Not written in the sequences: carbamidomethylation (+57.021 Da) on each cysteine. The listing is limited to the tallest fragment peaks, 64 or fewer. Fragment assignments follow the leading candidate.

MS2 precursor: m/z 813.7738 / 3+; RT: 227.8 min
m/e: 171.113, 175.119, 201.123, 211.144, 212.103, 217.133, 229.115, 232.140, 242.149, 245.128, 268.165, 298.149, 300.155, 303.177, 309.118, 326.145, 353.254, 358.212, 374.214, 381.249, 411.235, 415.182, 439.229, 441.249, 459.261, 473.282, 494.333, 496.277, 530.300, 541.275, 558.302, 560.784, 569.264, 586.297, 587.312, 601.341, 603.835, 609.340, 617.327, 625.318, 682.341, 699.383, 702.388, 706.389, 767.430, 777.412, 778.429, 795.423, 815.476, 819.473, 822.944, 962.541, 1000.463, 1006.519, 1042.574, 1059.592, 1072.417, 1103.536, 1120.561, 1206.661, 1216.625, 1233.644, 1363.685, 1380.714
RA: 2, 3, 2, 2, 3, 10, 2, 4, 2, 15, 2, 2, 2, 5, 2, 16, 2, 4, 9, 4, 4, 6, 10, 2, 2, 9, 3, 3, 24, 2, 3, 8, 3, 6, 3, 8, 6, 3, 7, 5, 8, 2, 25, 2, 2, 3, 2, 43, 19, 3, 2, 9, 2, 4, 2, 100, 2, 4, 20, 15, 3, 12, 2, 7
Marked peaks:
175.12 y1 +R
232.14 y2 +G
303.18 y3 +A
374.21 y4 +A
473.28 y5 +V
601.34 y6 +Q
702.39 y7 +T
815.48 y8 +I
962.54 y9 +F
1059.59 y10 +P
530.30 y10++
1206.66 y11 +F
603.84 y11++
822.94 y15++
171.11 b2 +IG
300.16 b3 +E
415.18 b4 +D
625.32 b6 +PL
682.34 b7 +G
795.42 b8 +I
1006.52 b10 +PN
1120.56 b11 +N
1233.64 b12 +L
1380.71 b13 +F
1042.57 y10-NH3
777.41 b8-H2O
1103.54 b11-NH3
1216.63 b12-NH3
1363.69 b13-NH3
767.43 a8
211.14 PL internal
212.10 PN internal
217.13 FP-CO internal
242.15 VAA internal
245.13 FP internal
268.17 PLG internal
326.15 PNN internal
358.21 LFP internal
381.25 PLGI internal
439.23 IPNN internal
459.26 PFIT internal
586.30 PNNLF internal
Candidate sequences:
#1 IGEDPLGIPNNLFPFITQVAAGR - almost certain
Mods: none
Chemical formula: C112H175N29O32
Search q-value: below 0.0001

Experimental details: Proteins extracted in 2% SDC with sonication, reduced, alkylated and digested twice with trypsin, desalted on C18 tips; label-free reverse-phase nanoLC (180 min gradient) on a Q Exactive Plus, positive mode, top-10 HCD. The sample: organism: Synechococcus; treatment: cyanophage infection. The peptides come from proteins digested with trypsin. Fragmentation = HCD.